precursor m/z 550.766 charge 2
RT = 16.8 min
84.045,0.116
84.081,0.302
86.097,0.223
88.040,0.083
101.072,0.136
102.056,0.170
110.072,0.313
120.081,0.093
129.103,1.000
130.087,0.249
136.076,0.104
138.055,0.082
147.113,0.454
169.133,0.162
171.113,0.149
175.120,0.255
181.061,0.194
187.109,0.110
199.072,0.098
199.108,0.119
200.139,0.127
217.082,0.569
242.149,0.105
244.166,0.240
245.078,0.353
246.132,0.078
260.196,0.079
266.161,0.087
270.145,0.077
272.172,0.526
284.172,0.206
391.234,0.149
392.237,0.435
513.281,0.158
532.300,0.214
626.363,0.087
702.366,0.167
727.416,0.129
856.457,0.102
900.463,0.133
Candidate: DEETLTQHK
Conf.: confident, 99%
Modifications: none; Molecular formula: C45H73N13O19; Bond coverage: 6 of 8; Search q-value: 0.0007; Observed mass: 1099.517 Da; Residues the ladder does not order: D1-E2, T6-Q7
Interpreted peaks: 84.045 = Imm-E-H2O; 84.081 = Imm-K-NH3; 86.097 = Imm-L/I; 88.040 = a1; 101.072 = Imm-Q; 102.056 = Imm-E; 110.072 = Imm-H; 129.103 = y1-H2O; 130.087 = y1-NH3; 147.113 = y1; 217.082 = a2; 245.078 = b2; 266.161 = y2-H2O; 284.172 = y2; 513.281 = y4; 626.363 = y5; 727.416 = y6; 856.457 = y7

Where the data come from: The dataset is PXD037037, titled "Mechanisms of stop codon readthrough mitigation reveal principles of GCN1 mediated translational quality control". The study covers Caenorhabditis elegans and Homo sapiens. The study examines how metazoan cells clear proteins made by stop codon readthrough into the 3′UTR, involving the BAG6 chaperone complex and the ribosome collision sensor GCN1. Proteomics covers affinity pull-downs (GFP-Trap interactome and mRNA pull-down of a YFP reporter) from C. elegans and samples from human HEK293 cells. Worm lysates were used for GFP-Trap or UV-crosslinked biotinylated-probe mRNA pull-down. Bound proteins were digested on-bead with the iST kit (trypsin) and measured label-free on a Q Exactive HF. Digestion enzyme: trypsin. Spectra were recorded on Q Exactive HF using HCD fragmentation.